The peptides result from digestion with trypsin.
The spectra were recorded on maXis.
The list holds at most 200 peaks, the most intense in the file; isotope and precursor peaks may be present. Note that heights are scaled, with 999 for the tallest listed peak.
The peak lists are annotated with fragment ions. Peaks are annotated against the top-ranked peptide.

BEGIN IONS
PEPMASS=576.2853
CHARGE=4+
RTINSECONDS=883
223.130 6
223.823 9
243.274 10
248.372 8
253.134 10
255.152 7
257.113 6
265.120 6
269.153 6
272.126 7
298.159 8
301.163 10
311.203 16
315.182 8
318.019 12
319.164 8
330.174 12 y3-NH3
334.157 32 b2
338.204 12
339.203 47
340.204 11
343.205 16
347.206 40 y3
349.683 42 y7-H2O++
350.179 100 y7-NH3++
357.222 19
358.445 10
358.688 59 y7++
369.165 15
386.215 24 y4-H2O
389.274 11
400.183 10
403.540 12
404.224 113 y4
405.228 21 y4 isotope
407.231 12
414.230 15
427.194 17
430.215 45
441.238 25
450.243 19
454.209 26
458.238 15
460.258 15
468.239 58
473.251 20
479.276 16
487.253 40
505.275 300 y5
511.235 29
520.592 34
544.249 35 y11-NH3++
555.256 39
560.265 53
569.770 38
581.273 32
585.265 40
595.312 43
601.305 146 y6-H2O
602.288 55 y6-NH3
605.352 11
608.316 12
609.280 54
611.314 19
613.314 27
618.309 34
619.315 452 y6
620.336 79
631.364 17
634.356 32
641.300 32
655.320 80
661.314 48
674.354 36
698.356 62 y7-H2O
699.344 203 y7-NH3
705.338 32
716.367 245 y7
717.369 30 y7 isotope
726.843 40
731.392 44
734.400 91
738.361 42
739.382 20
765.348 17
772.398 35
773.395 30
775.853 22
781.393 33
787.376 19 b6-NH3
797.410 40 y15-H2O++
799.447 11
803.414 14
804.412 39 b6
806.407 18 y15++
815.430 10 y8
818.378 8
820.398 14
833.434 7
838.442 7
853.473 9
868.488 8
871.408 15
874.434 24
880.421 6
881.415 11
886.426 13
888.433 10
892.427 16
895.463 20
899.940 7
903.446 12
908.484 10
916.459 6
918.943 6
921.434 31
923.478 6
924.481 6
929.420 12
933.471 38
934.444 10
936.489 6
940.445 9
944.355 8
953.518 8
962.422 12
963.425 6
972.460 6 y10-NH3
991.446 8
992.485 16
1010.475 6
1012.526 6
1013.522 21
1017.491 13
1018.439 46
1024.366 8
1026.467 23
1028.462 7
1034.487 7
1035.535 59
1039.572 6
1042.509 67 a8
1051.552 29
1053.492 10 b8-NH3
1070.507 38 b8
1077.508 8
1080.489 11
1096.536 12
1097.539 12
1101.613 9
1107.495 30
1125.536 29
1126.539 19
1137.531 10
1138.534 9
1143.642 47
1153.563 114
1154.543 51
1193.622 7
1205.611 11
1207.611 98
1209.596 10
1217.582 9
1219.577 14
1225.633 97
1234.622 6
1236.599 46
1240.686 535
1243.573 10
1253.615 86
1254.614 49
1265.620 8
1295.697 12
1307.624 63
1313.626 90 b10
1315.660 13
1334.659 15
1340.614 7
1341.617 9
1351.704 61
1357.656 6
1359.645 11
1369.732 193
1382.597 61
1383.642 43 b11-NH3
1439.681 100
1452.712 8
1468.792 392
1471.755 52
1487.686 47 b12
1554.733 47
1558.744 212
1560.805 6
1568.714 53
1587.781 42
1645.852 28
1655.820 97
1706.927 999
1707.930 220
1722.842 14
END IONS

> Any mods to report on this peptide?
Yes. On the peptide: deamidation on Q7.

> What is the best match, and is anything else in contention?
FWKDNLQ[+0.9840]HKDSSVPNTGTAR [probable]; alternatively FWKDN[+0.9840]LQHKDSSVPNTGTAR [outside chance]
The doubt is over which residue is modified.

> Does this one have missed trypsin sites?
2, C-terminal to K3 and K9.

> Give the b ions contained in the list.
b2, b6, b8, b10 and b12.

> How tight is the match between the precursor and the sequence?
m/z calculated: 576.2857. Resulting error: -0.7 ppm.